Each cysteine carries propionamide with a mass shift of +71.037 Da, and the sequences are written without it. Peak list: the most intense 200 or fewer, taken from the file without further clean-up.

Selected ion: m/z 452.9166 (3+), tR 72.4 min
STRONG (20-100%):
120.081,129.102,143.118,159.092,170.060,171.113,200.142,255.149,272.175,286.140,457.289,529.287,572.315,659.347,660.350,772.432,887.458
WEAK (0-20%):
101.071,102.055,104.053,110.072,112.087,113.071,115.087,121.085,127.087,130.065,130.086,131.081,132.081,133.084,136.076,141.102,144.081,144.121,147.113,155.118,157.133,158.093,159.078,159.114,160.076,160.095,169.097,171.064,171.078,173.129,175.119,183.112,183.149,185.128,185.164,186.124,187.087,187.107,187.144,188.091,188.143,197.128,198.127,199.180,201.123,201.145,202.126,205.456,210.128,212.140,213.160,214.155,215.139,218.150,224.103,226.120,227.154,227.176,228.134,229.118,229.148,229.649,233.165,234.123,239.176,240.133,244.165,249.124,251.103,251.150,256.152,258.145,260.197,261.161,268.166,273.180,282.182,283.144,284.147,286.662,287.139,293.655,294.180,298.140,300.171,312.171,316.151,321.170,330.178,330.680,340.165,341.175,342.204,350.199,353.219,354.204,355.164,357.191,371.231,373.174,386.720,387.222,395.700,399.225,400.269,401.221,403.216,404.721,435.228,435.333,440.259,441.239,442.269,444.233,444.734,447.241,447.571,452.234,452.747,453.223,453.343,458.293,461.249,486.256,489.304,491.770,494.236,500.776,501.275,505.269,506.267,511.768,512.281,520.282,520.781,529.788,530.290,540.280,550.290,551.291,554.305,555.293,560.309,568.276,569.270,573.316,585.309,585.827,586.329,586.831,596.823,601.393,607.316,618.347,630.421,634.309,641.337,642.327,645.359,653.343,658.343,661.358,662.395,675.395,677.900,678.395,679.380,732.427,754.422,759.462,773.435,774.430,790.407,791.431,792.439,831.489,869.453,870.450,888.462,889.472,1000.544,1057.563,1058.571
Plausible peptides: {"WIGLDLSN[Deamidated]GKPR": "99%"}
Modified residues: deamidation on N8 | Elemental formula: C61H97N17O18 | Monoisotopic mass: 1355.7197 Da | Precursor neutral mass: 1355.728 Da | Order not fixed by the main ion series: none
Annotation:
- R-NH3 immonium, 112.087
- internal IG-CO, 143.118
- internal IG-CO iso1, 144.121
- y1-NH3, 158.093
- W immonium, 159.092
- W immonium iso1, 160.095
- internal IG, 171.113
- internal LS-CO, 173.129
- y1, 175.119
- internal LS-H2O, 183.112
- internal GK, 186.124
- internal LS, 201.123
- internal LS iso1, 202.126
- internal LD, 229.118
- y4²⁺, 229.148
- y4²⁺ iso1, 229.649
- y2, 272.175
- y2 iso1, 273.180
- internal GLD, 286.140
- y5²⁺, 286.662
- internal DLS-H2O, 298.140
- b2, 300.171
- internal DLS, 316.151
- y6-H2O²⁺, 321.170
- y6²⁺, 330.178
- y6²⁺ iso1, 330.680
- internal LDL, 342.204
- b3, 357.191
- internal LSN[Deamidated]G, 373.174
- y7²⁺, 386.720
- y7²⁺ iso1, 387.222
- internal IGLD, 399.225
- y3, 400.269
- y8-H2O²⁺, 435.228
- y4-NH3, 440.259
- y8²⁺, 444.233
- y8²⁺ iso1, 444.734
- precursor-NH3³⁺, 447.241
- precursor-NH3³⁺ iso1, 447.571
- y4, 457.289
- y4 iso1, 458.293
- y9-H2O²⁺, 491.770
- y9²⁺, 500.776
- y9²⁺ iso1, 501.275
- y10-H2O²⁺, 520.282
- y10-H2O²⁺ iso1, 520.781
- y10²⁺, 529.287
- y10²⁺ iso1, 529.788
- y10²⁺ iso2, 530.290
- y5-NH3, 555.293
- y5, 572.315
- y5 iso1, 573.316
- b5, 585.309
- y11²⁺, 585.827
- y11²⁺ iso1, 586.329
- y11²⁺ iso2, 586.831
- y6-H2O, 641.337
- y6-NH3, 642.327
- y6, 659.347
- y6 iso1, 660.350
- y6 iso2, 661.358
- y7-H2O, 754.422
- y7, 772.432
- y7 iso1, 773.435
- y8-H2O, 869.453
- y8-H2O iso1, 870.450
- y8, 887.458
- y8 iso1, 888.462
- y8 iso2, 889.472
- y9, 1000.544
- y10, 1057.563
- y10 iso1, 1058.571

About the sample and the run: organism=Homo sapiens. Sample conditions: material: anti-Flag immunoprecipitate from whole-cell lysate; extract: Flag affinity pull-down, SDS-PAGE gel bands. The protease here was trypsin. The spectra come from Q Exactive HF, and fragmentation was by HCD.